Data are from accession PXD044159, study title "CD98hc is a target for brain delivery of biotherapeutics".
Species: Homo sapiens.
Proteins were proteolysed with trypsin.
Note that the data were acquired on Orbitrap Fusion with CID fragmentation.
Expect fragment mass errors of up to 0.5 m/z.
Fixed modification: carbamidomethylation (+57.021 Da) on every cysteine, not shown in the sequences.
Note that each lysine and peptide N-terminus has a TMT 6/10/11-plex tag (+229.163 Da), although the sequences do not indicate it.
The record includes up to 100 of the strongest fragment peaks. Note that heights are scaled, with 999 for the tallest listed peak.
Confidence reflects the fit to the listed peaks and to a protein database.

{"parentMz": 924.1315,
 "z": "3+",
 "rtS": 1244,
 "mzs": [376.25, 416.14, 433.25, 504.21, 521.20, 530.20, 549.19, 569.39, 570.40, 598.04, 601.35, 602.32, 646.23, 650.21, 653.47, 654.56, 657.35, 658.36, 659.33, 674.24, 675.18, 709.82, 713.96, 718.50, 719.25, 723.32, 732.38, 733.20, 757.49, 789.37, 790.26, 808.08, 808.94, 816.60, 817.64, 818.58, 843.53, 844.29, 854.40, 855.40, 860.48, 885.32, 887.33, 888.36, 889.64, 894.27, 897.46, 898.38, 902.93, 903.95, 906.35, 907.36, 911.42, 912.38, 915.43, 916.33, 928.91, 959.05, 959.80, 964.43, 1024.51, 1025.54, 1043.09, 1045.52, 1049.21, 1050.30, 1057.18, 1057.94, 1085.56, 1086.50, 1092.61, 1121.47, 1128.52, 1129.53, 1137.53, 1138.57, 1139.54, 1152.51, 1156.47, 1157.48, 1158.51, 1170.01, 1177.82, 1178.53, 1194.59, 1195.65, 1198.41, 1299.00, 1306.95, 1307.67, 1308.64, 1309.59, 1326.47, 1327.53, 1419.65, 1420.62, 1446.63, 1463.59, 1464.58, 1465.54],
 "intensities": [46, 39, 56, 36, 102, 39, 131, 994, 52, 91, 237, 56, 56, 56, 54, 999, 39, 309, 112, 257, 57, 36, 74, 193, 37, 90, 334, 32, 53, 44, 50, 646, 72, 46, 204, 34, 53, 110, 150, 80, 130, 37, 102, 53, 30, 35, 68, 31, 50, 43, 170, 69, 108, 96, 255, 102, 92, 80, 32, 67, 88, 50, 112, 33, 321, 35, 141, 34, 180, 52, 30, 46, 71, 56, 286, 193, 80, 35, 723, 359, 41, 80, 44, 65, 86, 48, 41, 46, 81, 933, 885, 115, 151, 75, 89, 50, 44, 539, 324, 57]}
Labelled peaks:
376.25,y1
416.14,b2
433.25,y2
504.21,y3
530.20,b3
569.39,y10++
598.04,y11++
601.35,y4
602.32,y4 isotope
654.56,y12++ or b13-H2O++
658.36,y5
659.33,y5 isotope
674.24,b5
675.18,b5 isotope
723.32,y13++ or b14-H2O++
732.38,b14++
757.49,y6
808.08,y15++
817.64,b16++
843.53,y16++
844.29,b7
854.40,y7
855.40,y7 isotope
887.33,a8
897.46,b8-H2O
911.42,y8
915.43,b8
916.33,b8 isotope
928.91,y18++
959.05,b19++
1024.51,y9
1025.54,y9 isotope
1049.21,y21++
1057.18,b21++
1085.56,b22++ or b10
1092.61,y22++
1128.52,a11
1137.53,y10
1138.57,y10 isotope
1156.47,b11
1157.48,b11 isotope
1194.59,y11
1195.65,y11 isotope
1307.67,y12
1308.64,y12 isotope
1326.47,b13
1327.53,b13 isotope
1463.59,b14
1464.58,b14 isotope
Top candidate: GENGSP[Oxidation]GAP[Oxidation]GAP[Oxidation]GHP[Oxidation]GP[Oxidation]P[Oxidation]GPVGPAGK (likely)